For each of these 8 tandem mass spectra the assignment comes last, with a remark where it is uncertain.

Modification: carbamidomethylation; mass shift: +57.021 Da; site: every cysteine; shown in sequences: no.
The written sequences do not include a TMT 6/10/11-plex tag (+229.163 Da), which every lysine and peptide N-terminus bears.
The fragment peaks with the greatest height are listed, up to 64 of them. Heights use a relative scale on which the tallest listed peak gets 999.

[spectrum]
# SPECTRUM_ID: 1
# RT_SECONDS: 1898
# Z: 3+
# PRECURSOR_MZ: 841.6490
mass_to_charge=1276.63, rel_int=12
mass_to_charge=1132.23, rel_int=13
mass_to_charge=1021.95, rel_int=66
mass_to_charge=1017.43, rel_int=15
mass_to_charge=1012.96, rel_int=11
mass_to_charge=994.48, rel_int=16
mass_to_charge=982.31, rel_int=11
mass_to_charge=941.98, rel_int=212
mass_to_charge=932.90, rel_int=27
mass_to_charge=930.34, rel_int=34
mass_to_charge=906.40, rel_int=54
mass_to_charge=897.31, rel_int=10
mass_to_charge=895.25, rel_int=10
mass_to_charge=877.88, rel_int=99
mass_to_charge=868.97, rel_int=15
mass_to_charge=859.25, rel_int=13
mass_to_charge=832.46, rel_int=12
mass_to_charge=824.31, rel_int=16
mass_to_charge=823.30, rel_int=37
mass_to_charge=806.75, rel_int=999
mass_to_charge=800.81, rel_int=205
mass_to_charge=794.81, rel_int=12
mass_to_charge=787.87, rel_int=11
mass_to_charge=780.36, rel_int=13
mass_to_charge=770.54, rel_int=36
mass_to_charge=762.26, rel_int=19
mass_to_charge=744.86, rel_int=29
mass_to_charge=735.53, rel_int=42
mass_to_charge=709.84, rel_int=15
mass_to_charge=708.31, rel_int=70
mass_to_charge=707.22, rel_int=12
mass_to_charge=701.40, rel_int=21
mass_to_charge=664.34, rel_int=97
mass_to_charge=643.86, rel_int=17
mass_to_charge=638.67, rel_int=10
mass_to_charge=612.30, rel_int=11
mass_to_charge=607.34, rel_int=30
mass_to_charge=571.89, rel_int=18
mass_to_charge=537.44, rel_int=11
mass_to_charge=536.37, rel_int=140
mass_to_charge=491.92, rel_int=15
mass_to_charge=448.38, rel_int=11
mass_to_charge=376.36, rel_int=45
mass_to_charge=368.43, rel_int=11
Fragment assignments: -
Assignment: none found

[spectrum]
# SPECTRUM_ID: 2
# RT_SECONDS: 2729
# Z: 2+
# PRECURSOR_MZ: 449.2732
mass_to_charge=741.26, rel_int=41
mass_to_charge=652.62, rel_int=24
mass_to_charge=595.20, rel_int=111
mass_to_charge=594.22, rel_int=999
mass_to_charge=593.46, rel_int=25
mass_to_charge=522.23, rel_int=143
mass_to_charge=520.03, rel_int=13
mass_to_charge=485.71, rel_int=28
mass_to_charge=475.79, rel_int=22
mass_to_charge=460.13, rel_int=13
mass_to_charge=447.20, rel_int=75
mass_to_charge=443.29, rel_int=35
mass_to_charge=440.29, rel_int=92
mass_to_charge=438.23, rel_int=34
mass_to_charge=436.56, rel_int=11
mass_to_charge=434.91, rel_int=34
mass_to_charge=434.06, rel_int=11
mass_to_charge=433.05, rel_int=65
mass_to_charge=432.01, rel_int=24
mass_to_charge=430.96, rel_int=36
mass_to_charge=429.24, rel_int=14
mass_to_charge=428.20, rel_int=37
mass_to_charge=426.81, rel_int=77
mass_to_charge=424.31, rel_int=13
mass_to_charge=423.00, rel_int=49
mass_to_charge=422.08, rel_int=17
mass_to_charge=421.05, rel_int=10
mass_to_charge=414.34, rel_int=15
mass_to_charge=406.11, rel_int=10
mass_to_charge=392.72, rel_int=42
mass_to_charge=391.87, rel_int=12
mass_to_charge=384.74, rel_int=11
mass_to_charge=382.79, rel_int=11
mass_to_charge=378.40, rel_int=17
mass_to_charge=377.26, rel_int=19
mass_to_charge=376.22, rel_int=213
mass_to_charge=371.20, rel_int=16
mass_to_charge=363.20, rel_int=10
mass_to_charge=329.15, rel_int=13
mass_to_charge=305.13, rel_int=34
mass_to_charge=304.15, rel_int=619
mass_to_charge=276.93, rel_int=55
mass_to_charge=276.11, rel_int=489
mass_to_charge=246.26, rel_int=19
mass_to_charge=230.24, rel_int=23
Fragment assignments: -
Assignment: unknown

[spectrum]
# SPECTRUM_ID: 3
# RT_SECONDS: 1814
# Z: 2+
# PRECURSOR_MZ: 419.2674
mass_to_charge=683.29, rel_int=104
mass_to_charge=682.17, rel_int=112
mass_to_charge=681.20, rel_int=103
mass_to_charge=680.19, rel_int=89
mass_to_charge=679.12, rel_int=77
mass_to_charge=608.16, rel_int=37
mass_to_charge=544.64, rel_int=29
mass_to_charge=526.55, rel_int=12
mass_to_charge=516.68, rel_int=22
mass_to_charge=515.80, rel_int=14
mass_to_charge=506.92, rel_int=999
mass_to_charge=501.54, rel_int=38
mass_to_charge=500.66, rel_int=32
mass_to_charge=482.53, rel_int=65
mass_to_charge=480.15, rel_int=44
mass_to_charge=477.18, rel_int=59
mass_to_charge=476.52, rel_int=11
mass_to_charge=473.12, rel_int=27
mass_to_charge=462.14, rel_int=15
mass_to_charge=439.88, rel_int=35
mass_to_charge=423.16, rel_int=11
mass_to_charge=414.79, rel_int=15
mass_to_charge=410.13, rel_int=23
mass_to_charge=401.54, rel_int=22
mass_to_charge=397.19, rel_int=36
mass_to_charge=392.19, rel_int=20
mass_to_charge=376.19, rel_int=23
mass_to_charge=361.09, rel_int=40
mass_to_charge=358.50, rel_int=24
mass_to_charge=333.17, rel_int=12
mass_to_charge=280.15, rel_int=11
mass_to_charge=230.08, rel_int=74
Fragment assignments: -
Assignment: no confident match

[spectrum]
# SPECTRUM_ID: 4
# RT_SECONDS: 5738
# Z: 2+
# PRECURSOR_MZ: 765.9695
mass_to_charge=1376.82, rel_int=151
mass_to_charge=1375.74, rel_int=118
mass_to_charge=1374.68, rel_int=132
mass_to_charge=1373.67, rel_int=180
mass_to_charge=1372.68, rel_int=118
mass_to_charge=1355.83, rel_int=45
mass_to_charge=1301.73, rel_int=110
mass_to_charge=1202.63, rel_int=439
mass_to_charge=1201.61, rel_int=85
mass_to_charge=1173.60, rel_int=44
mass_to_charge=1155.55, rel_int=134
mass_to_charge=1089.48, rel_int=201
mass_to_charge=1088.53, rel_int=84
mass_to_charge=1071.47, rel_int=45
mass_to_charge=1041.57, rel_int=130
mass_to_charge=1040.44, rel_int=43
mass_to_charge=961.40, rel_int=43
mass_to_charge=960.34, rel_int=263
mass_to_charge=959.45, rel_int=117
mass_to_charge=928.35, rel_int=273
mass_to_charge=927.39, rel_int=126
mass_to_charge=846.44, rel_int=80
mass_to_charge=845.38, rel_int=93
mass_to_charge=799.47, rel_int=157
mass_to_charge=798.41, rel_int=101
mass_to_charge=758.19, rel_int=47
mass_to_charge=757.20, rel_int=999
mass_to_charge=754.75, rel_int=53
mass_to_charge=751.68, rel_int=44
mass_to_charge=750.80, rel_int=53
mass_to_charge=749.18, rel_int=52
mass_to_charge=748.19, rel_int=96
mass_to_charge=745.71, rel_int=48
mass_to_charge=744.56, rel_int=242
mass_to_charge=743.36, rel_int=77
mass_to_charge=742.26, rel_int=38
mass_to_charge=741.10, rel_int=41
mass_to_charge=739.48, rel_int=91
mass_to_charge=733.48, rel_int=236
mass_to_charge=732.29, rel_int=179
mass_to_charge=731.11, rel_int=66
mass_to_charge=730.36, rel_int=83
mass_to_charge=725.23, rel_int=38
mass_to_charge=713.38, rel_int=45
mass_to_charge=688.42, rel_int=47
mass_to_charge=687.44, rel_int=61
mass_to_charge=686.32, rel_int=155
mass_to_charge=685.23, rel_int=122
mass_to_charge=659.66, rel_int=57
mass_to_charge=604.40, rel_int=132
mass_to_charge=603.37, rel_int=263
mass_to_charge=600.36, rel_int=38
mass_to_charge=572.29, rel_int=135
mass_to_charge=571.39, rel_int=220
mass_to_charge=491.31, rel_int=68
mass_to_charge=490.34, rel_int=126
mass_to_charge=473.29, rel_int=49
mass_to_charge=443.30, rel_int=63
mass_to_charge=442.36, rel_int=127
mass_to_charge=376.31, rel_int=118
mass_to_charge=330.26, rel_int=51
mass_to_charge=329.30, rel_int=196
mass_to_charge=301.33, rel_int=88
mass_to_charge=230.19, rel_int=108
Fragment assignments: 376.31 = y1 | 490.34 = y2 | 603.37 = y3 | 732.29 = y4 | 845.38 = y5 | 959.45 = y6 | 1088.53 = y7 | 1201.61 = y8 | 329.30 = b1 | 442.36 = b2 | 571.39 = b3 | 685.23 = b4 | 798.41 = b5 | 927.39 = b6 | 1040.44 = b7 | 473.29 = y2-NH3 | 1071.47 = y7-NH3 | 301.33 = a1 | 604.40 = y3 iso1
Assignment: VLENIELNK with an M+1 precursor, 0.90

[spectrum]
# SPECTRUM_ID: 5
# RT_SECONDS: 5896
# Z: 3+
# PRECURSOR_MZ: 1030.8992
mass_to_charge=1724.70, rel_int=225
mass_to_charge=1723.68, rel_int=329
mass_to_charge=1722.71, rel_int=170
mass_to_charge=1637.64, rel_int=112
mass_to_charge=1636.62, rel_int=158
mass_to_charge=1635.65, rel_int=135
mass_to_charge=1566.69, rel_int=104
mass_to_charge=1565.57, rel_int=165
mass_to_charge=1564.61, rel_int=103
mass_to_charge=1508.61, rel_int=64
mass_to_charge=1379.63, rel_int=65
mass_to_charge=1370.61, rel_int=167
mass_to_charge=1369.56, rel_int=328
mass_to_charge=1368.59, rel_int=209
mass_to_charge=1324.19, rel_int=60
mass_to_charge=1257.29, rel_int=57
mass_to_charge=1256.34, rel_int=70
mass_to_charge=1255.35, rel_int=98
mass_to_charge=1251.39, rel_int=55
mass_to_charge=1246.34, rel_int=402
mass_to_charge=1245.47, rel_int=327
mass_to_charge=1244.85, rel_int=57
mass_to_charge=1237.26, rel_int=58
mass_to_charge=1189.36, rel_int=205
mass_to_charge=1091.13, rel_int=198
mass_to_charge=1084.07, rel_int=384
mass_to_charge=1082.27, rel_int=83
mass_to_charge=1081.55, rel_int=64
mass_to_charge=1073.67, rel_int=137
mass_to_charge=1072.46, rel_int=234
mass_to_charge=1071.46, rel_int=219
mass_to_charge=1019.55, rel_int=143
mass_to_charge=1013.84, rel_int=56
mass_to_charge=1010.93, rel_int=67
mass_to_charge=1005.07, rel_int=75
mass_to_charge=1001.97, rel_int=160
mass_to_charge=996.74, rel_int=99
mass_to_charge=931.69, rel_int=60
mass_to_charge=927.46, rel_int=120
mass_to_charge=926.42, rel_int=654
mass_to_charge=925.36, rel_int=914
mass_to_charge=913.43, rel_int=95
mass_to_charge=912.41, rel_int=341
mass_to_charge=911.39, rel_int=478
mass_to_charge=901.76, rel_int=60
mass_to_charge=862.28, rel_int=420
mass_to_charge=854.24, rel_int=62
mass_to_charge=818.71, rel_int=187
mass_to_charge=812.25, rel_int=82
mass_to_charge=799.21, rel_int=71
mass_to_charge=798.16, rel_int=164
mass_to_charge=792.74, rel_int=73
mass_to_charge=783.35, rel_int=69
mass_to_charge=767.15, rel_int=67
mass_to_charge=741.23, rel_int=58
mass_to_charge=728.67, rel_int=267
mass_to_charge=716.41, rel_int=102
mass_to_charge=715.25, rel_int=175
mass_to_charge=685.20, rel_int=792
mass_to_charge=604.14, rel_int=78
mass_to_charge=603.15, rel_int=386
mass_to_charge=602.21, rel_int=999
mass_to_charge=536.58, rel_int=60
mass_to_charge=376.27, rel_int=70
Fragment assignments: -
Assignment: not identified

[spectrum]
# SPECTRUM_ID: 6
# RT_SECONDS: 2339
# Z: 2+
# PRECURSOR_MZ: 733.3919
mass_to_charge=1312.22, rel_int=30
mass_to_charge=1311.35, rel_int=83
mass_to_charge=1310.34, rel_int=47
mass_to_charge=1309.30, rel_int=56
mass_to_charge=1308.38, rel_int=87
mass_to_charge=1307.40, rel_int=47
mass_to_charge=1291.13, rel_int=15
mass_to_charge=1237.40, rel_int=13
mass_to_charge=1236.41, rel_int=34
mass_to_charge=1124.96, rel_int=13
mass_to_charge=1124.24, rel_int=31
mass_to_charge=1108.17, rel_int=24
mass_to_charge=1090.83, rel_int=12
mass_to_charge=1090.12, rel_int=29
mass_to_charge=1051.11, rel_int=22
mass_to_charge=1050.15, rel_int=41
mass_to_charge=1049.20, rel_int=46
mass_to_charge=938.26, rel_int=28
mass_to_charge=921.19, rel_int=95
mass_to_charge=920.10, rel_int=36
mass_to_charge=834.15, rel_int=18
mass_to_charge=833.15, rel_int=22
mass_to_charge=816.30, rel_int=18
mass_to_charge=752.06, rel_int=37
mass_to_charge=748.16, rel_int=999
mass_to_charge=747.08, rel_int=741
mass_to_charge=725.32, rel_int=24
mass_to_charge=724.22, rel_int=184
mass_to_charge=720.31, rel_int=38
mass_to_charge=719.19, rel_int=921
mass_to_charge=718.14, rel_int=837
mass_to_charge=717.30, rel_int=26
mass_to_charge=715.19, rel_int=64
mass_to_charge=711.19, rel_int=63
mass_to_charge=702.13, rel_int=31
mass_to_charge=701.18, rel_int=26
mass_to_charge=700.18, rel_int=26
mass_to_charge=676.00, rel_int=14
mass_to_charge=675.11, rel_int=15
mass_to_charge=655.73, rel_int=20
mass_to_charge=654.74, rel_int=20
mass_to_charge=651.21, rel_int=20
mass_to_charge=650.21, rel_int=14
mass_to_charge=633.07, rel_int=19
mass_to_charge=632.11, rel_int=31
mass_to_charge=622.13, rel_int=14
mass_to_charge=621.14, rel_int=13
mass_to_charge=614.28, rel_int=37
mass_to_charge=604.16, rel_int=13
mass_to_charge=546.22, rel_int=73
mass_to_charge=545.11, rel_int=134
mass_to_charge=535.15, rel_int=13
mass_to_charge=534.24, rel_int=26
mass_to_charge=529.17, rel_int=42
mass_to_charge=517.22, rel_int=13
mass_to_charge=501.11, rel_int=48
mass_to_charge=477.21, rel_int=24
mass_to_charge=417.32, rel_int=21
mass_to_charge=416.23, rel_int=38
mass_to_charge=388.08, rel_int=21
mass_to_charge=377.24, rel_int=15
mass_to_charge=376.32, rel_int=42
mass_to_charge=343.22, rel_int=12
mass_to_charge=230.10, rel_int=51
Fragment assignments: -
Assignment: unassigned

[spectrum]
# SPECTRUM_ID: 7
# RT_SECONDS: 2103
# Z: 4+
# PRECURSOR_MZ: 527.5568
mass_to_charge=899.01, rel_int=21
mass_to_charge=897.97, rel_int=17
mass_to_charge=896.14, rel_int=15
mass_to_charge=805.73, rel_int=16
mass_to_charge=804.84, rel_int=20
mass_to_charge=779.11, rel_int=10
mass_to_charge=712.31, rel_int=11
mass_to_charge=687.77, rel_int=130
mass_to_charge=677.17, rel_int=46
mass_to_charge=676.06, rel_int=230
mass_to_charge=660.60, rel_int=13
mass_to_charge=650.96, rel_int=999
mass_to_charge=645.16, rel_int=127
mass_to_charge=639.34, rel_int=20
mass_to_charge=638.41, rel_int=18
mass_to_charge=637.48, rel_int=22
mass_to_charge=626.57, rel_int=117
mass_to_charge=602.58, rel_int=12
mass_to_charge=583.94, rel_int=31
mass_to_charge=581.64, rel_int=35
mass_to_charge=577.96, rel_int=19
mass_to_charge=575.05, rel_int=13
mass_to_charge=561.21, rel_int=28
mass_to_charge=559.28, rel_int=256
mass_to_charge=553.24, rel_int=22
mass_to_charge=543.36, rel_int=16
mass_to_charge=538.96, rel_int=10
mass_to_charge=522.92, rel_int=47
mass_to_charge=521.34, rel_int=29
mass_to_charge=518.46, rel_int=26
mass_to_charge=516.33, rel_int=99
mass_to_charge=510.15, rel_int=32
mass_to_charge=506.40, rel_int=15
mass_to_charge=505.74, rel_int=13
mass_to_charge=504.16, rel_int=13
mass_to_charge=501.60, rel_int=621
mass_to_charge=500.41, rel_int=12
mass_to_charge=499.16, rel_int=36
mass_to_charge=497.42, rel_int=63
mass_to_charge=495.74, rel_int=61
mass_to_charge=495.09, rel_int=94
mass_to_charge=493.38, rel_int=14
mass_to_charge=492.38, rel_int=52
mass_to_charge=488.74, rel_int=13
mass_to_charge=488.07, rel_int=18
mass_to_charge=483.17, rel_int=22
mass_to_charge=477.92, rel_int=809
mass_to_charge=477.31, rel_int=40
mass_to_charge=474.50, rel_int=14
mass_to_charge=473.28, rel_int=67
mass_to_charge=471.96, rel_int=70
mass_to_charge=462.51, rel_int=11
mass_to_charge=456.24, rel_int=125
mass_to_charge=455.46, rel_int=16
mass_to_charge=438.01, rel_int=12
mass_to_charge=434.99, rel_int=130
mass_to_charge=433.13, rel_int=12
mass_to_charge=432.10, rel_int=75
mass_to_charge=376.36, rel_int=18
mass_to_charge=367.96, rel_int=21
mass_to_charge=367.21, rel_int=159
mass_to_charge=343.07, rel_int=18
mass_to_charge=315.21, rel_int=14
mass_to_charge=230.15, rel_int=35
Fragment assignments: 367.21 = y2++ | 473.28 = y4++ | 434.99 = y5+++ | 477.92 = y6+++ | 516.33 = y7+++ | 432.10 = b2 | 561.21 = b3 | 676.06 = b4 | 687.77 = b8++ | 433.13 = b2 iso1 | 677.17 = b4 iso1
Assignment: SDEDEKPDKK, 0.95

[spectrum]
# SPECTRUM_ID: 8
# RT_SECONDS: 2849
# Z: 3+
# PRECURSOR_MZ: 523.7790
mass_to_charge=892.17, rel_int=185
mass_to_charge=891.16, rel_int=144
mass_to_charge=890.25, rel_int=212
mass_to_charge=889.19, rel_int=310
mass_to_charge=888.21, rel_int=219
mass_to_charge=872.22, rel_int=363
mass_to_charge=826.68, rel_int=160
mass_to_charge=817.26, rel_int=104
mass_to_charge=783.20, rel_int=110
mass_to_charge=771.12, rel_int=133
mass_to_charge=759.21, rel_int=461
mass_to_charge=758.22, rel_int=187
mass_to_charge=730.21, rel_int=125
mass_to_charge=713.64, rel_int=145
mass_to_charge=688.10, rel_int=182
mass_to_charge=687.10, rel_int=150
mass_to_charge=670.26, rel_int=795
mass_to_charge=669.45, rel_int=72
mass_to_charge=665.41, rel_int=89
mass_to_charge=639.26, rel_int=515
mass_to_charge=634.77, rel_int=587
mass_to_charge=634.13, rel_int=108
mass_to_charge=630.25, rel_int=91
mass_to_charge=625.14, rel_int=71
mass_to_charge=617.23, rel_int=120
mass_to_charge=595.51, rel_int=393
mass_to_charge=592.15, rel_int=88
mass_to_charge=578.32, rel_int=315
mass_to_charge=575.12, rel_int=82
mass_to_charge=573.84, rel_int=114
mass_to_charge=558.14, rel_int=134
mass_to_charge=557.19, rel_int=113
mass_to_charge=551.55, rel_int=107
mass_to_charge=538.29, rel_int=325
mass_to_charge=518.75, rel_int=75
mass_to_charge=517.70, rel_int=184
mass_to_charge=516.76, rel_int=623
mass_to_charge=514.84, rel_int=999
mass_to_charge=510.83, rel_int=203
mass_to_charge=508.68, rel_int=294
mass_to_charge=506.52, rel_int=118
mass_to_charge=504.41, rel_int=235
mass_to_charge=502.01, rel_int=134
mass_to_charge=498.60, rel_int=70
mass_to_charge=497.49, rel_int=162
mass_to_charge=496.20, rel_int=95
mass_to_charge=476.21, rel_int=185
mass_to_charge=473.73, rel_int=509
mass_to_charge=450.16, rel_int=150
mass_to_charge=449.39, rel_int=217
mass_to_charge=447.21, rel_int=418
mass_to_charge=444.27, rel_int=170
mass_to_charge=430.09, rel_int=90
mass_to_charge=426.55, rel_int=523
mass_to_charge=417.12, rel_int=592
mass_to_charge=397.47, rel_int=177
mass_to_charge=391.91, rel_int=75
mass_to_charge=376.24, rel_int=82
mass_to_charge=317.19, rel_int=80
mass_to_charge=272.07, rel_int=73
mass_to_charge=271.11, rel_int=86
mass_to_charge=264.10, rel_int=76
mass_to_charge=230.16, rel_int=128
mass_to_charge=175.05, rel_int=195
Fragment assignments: -
Assignment: no reliable match

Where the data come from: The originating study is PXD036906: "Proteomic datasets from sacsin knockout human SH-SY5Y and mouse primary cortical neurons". organism=Mus musculus. Proteolytic enzyme: trypsin. How were the ions fragmented? By CID. Low-resolution MS/MS; allow 0.5 m/z on fragment masses.